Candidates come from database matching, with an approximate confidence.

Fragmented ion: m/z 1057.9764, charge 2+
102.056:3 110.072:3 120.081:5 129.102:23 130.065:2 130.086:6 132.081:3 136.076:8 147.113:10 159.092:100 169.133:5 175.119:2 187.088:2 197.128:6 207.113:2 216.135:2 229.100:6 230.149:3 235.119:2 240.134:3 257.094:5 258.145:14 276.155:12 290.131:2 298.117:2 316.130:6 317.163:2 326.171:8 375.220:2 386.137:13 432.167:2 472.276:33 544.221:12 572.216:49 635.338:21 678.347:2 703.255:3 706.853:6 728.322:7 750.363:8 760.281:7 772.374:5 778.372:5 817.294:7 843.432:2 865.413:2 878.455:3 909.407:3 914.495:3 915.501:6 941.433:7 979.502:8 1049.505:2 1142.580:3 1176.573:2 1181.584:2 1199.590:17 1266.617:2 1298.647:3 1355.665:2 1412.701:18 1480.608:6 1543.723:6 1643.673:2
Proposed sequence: C[Pyro-carbamidomethyl]IEWMGGVGYTKDYPVEK
Confidence: 0.75
Precursor neutral mass: 2113.938 Da
Fragment matches: 102.06 E immonium, 129.10 y1-H2O, 130.09 y1-NH3, 136.08 Y immonium, 147.11 y1, 159.09 W immonium, 169.13 int PV-CO, 197.13 int PV, 229.10 a2, 230.15 int TK, 257.09 b2, 258.15 y2-H2O, 276.16 y2, 298.12 int EW-H2O, 316.13 int EW, 326.17 int PVE, 375.22 y3, 386.14 b3, 432.17 int WMGG, 472.28 y4, 544.22 a4, 572.22 b4, 635.34 y5, 678.35 y12^2+, 703.26 b5, 706.85 y13^2+, 750.36 y6, 760.28 b6, 772.37 y14^2+, 817.29 b7, 865.41 y15^2+, 878.46 y7, 979.50 y8, 1142.58 y9, 1181.58 y10-H2O, 1199.59 y10, 1298.65 y11, 1355.67 y12, 1412.70 y13, 1480.61 b13, 1543.72 y14, 1643.67 b14

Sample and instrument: The sample analysed here came from Homo sapiens. The enzyme used for digestion was trypsin. MS/MS acquired on Q Exactive HF.